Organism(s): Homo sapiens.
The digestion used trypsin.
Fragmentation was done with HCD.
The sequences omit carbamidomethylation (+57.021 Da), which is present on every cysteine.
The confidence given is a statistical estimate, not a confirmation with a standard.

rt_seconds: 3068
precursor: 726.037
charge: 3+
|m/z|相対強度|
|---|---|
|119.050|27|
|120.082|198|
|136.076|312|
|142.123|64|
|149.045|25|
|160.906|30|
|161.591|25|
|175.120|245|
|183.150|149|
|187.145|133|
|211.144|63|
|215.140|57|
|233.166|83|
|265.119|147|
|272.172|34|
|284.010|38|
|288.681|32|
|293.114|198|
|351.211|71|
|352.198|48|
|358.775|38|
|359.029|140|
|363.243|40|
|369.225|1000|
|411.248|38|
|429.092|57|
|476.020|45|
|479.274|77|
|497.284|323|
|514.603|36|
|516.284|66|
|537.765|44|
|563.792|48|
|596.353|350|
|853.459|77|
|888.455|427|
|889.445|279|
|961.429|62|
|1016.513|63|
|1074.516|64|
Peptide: LTPISAFSQDN[+0.9840]IYEVQPPR, probability 45% / LTPISAFSQ[+0.9840]DNIYEVQPPR, probability 45%
Protein match: Polyphosphoinositide phosphatase (FIG4, Q92562)
Protein positions: 849-867
Species: Homo sapiens
Labelled peaks for the first candidate:
- 120.08: immonium F
- 136.08: immonium Y
- 175.12: y1
- 183.15: internal PI-CO
- 187.15: a2
- 211.14: internal PI
- 215.14: b2
- 265.12: internal YE-CO
- 272.17: y2
- 293.11: internal YE
- 352.20: y3-NH3
- 369.23: y3
- 479.27: y4-H2O
- 497.28: y4
- 516.28: internal PISAF
- 596.35: y5
- 888.46: y7